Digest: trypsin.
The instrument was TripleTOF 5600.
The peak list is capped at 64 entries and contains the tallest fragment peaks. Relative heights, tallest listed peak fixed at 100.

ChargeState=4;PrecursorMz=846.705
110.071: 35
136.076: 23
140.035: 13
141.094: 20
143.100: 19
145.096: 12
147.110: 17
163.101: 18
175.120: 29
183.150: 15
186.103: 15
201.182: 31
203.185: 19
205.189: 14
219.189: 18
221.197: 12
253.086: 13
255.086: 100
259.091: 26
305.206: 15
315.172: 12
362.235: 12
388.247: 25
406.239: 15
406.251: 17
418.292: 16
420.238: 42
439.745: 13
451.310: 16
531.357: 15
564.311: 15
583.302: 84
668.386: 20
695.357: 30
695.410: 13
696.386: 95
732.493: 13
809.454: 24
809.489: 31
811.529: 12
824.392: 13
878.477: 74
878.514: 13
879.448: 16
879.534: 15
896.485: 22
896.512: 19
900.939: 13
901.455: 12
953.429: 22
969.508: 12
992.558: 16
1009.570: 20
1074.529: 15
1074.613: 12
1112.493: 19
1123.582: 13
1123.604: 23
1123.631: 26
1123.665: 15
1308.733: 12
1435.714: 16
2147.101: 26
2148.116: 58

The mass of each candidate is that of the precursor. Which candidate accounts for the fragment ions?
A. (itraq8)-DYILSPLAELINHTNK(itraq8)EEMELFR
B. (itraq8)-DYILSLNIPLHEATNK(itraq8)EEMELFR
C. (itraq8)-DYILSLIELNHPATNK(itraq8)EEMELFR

B fits best.

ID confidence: very strong, 99%
Assignments:
110.071,immonium H
136.076,immonium Y
175.120,y1
259.091,internal-EE
420.238,b1
564.311,y4
583.302,b2
668.386,a3
695.357,y5
696.386,b3
824.392,y6
878.477,b5-H2O
896.512,b5
953.429,y7
1009.570,b6
1123.631,b7
2148.116,y15